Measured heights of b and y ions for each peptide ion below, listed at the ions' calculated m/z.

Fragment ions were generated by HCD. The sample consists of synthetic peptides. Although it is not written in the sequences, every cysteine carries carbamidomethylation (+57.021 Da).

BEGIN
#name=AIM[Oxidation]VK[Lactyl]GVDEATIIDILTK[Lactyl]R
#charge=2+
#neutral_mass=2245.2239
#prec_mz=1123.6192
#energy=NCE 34
        mz     height Annotation
   175.119       0.70         y1
   185.128       0.19         b2
   332.164       1.00         b3
   431.232       0.16         b4
   476.283       0.18         y3
   589.367       0.21         y4
   702.451       0.53         y5
   817.478       0.21         y6
   930.562       0.21         y7
  1144.694       0.29         y9
  1215.731       0.30        y10
  1344.773       0.27        y11
  1459.800       0.39        y12
  1558.869       0.13        y13
  1615.890       0.76        y14
  1816.006       0.15        y15
END

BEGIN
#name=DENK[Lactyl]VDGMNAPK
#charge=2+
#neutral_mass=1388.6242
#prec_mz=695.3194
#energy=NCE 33
        mz     height Annotation
   147.113       0.23         y1
   244.166       0.65         y2
   245.077       0.30         b2
   315.203       0.19         y3
   359.120       0.14         b3
   429.246       0.13         y4
   559.236       0.50         b4
   617.308       0.39         y6
   732.334       1.00         y7
   831.403       0.97         y8
  1031.519       0.21         y9
  1145.562       0.11        y10
END

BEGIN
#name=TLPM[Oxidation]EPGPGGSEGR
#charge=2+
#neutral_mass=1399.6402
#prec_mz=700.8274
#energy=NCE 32
        mz     height Annotation
   175.119       0.20         y1
   215.139       0.10         b2
   232.140       0.05         y2
   358.670       0.01      y8^2+
   407.196       0.07      y9^2+
   459.227       0.03         b4
   471.717       0.02     y10^2+
   505.237       0.02         y5
   545.235       0.05     y11^2+
   562.258       0.17         y6
   588.270       0.03         b5
   593.761       1.00     y12^2+
   650.304       0.01     y13^2+
   659.311       0.04         y7
   716.332       0.05         y8
   742.344       0.02         b7
   813.385       0.84         y9
   896.418       0.01         b9
   942.428       0.14        y10
  1089.463       0.02        y11
  1186.516       0.09        y12
END

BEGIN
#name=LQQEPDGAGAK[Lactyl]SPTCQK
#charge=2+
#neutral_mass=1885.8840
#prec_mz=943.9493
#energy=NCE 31
        mz     height Annotation
   242.150       1.00         b2
   275.171       0.12         y2
   370.208       0.46         b3
   499.251       0.73         b4
   694.827       0.02     y13^2+
   711.331       0.10         b6
   806.867       0.08     b15^2+
   839.389       0.08         b8
   967.448       0.03        b10
  1048.509       0.17         y9
  1167.564       0.02        b11
  1176.568       0.06        y11
END

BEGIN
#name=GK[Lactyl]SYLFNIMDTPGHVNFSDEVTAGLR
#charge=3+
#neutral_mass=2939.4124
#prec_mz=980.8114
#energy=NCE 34
        mz     height Annotation
   173.092       0.04      b3^2+
   175.119       0.33         y1
   258.145       0.68         b2
   345.177       0.57         b3
   345.224       0.12         y3
   416.262       0.08         y4
   508.240       0.04         b4
   517.309       0.21         y5
   616.378       0.13         y6
   621.324       0.05         b5
   722.863       0.15     y13^2+
   745.420       0.42         y7
   751.373       0.09     y14^2+
   799.900       0.52     y15^2+
   850.424       0.17     y16^2+
   860.447       0.09         y8
   907.937       0.05     y17^2+
   947.479       0.34         y9
   973.457       0.14     y18^2+
  1029.999       0.09     y19^2+
  1087.021       0.11     y20^2+
  1094.548       0.30        y10
  1160.555       0.12     y21^2+
  1208.591       1.00        y11
  1307.659       0.68        y12
  1342.635       0.07        b11
  1444.718       0.16        y13
  1501.739       0.18        y14
  1598.792       0.63        y15
  1699.840       0.16        y16
  1814.867       0.09        y17
  1945.907       0.09        y18
END

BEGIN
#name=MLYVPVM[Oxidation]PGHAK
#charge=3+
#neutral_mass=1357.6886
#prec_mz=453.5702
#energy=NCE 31
        mz     height Annotation
   147.113       0.33         y1
   245.132       0.39         b2
   255.145       0.05      y5^2+
   328.663       0.01      y6^2+
   355.209       0.16         y3
   408.195       0.35         b3
   412.230       0.13         y4
   426.723       0.92      y8^2+
   476.258       0.15      y9^2+
   507.264       0.22         b4
   509.283       1.00         y5
   604.316       0.12         b5
   656.318       0.38         y6
   755.387       0.14         y7
   852.440       0.34         y8
   951.508       0.02         y9
END

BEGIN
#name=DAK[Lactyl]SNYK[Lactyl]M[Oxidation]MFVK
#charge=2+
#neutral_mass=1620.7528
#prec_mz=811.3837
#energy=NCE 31
        mz     height Annotation
   147.113       0.75         y1
   187.071       0.19         b2
   246.181       0.32         y2
   387.187       1.00         b3
   393.250       0.12         y3
   517.756       0.08      y7^2+
   524.290       0.10         y4
   618.294       0.29      y9^2+
   671.326       0.22         y5
   738.331       0.09     b11^2+
   753.870       0.03     y11^2+
   871.442       0.24         y6
  1034.505       0.20         y7
  1098.477       0.04         b8
  1148.548       0.16         y8
  1235.580       0.45         y9
END

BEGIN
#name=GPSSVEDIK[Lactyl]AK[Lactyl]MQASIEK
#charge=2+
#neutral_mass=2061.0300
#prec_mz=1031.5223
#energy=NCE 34
        mz     height Annotation
   147.113       0.25         y1
   155.081       0.50         b2
   242.114       0.34         b3
   276.155       0.30         y2
   329.146       0.17         b4
   389.239       0.13         y3
   428.214       0.16         b5
   476.271       0.47         y4
   539.284       0.11      y9^2+
   547.309       0.42         y5
   672.284       0.21         b7
   675.367       0.38         y6
   785.368       0.12         b8
   806.408       0.68         y7
   985.484       0.16         b9
  1006.524       0.55         y8
  1056.521       0.10        b10
  1077.561       0.99         y9
  1277.677       1.00        y10
  1390.761       0.41        y11
  1505.788       0.75        y12
  1634.831       0.52        y13
END

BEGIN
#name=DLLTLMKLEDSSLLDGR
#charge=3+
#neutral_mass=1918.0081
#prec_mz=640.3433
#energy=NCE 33
        mz     height Annotation
   175.119       0.38         y1
   229.118       0.22         b2
   342.202       0.06         b3
   552.780       0.05     y10^2+
   630.331       0.46     b11^2+
   673.847       1.00     b12^2+
   730.389       0.92     b13^2+
   786.931       0.40     b14^2+
  1104.553       0.05        y10
  1259.655       0.07        b11
  1346.687       0.23        b12
  1459.771       0.02        b13
END